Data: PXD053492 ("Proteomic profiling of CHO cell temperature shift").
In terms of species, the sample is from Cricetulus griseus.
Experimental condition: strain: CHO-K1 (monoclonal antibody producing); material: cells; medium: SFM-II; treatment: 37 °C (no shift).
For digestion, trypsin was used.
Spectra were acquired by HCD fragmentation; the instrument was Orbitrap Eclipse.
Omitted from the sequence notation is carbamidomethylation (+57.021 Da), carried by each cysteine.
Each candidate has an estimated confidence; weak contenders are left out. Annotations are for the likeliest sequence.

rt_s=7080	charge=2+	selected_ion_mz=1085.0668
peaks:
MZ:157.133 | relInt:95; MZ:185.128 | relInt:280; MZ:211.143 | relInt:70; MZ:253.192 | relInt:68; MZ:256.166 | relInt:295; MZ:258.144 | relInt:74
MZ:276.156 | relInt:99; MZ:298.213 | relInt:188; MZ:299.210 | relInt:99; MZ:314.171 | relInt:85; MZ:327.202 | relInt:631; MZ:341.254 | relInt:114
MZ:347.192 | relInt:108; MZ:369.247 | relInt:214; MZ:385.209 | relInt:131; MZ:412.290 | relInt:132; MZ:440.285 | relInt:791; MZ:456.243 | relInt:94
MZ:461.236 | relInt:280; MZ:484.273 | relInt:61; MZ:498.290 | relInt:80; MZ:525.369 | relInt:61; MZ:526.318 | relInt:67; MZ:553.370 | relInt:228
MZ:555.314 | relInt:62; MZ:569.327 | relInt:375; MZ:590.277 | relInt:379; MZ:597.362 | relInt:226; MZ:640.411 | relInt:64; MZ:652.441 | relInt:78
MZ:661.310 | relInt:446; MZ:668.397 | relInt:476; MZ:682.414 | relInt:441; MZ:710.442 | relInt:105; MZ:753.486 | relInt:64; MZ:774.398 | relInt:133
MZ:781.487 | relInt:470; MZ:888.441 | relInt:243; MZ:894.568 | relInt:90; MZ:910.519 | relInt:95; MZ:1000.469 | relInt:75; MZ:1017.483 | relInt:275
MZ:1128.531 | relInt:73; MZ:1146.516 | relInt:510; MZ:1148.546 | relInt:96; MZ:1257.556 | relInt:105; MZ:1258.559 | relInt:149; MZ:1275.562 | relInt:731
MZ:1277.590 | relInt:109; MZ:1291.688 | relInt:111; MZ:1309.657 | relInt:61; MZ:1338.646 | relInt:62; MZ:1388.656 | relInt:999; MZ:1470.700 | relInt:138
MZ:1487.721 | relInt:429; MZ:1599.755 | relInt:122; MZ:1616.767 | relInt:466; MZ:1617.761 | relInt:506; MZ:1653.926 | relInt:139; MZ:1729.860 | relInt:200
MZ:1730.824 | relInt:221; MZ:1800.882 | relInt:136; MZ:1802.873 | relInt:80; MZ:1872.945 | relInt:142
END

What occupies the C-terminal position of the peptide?
Lysine, written K.

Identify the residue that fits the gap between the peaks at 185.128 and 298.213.
They sit 113.085 apart, and that matches leucine or isoleucine (L/I) (residue mass 113.084).

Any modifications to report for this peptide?
No.

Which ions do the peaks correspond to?
y2 +EK = 276.156 | y3 +A = 347.192 | y4 +N = 461.236 | y5 +E = 590.277 | y6 +A = 661.310 | y7 +L = 774.398 | y8 +N = 888.441 | y9 +E = 1017.483 | y10 +E = 1146.516 | y11 +E = 1275.562 | y12 +L = 1388.656 | y13 +V = 1487.721 | y14 +E = 1616.767 | y15 +L = 1729.860 | y16 +A = 1800.882 | b2 +IA = 185.128 | b3 +I = 298.213 | b4 +A = 369.247 | b5 +A = 440.285 | b6 +L = 553.370 | b7 +E = 682.414 | b8 +V = 781.487 | b9 +L = 894.568 | y2-H2O = 258.144 | y9-NH3 = 1000.469 | y11-H2O = 1257.556 | y11-NH3 = 1258.559 | y13-NH3 = 1470.700 | y14-NH3 = 1599.755 | a2 = 157.133 | a4 = 341.254 | a5 = 412.290 | a8 = 753.486 | int. AIA = 256.166 | int. ALE = 314.171 | int. AIAA = 327.202 | int. AALE = 385.209 | y14 M+1 = 1617.761

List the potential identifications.
#1 IAIAALEVLEEENLAENAEK: 99%

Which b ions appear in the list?
b2, b3, b4, b5, b6, b7, b8 and b9.

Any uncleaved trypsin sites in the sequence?
It has none.

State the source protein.
Ornithine aminotransferase (Oat, G3HVE0), residues 332 to 351.